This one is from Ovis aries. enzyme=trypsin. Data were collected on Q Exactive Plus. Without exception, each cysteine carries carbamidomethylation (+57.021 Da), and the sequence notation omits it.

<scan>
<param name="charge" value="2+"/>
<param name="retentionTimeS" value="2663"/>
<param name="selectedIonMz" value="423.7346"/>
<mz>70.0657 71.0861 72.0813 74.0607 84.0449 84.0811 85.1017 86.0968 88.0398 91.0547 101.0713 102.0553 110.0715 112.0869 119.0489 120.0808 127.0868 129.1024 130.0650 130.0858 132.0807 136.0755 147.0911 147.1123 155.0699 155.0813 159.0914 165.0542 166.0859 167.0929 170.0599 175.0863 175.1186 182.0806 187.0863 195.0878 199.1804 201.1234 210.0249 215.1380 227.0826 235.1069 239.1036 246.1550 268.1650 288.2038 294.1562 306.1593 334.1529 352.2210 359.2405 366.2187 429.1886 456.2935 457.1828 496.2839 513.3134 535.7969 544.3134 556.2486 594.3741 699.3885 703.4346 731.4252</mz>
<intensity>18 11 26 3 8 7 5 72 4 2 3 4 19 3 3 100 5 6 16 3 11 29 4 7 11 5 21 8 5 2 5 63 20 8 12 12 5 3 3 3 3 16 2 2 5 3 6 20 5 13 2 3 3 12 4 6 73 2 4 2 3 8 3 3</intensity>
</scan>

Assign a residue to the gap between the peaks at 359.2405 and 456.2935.
Observed difference: 97.0530. Matching residue: proline (P). Residue mass: 97.0528.

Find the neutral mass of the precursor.
It comes to 845.455 Da, via (m/z − 1.00728) × 2.

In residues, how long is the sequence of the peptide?
Length: 7 residues.

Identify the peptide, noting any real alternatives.
* FWGPLAR [0.99]

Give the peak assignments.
[(70.07, "P immonium"), (86.10, "L/I immonium"), (112.09, "R-NH3 immonium"), (120.08, "F immonium"), (127.09, "int GP-CO"), (155.08, "int GP"), (159.09, "W immonium"), (175.12, "y1"), (246.16, "y2"), (268.17, "int GPL"), (306.16, "a2"), (334.15, "b2"), (359.24, "y3"), (456.29, "y4"), (496.28, "y5-NH3"), (513.31, "y5"), (699.39, "y6")]

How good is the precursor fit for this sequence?
Calculated m/z: 423.7347; error: -0.2 ppm.

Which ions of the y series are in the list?
y1, y2, y3, y4, y5 and y6.

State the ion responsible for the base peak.
Ion: F immonium. m/z: 120.0808. Corresponds to the immonium ion of phenylalanine.

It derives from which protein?
Acyl-CoA synthetase short chain family member 1 (ACSS1, A0AC11B6U5), residues 58 to 64 (not unique: other genes encoding it, 1).